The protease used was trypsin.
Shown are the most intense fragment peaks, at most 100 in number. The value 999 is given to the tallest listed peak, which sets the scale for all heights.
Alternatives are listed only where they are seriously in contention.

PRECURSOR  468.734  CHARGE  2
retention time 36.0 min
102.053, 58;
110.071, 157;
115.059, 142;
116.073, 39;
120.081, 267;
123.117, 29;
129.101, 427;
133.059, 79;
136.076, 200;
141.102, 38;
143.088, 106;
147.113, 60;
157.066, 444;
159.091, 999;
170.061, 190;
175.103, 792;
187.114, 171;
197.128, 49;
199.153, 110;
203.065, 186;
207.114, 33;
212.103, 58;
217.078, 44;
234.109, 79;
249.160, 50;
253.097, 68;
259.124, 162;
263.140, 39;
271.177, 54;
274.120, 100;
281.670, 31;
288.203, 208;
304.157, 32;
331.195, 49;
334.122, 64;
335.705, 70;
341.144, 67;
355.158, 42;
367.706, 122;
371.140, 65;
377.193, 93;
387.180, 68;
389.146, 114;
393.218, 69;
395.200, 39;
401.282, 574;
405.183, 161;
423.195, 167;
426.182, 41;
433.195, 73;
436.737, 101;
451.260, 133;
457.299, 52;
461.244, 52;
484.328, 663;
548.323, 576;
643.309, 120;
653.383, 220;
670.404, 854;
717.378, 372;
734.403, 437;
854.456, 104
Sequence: SDWM[Oxidation]LLR
Assignment confidence: 0.65
Alternatives: SDWM[Oxidation]LIR (confidence 0.30)
Observed mass: 935.453 Da
Fragment assignments under the best match: 159.091 imm. W | 203.065 b2 | 271.177 y2-NH3 | 288.203 y2 | 335.705 y5-CH4SO 2+ | 367.706 y5 2+ | 371.140 b3-H2O | 389.146 b3 | 436.737 prec-CH4SO 2+ | 484.328 y4-CH4SO | 548.323 y4 | 670.404 y5-CH4SO | 717.378 y5-NH3 | 734.403 y5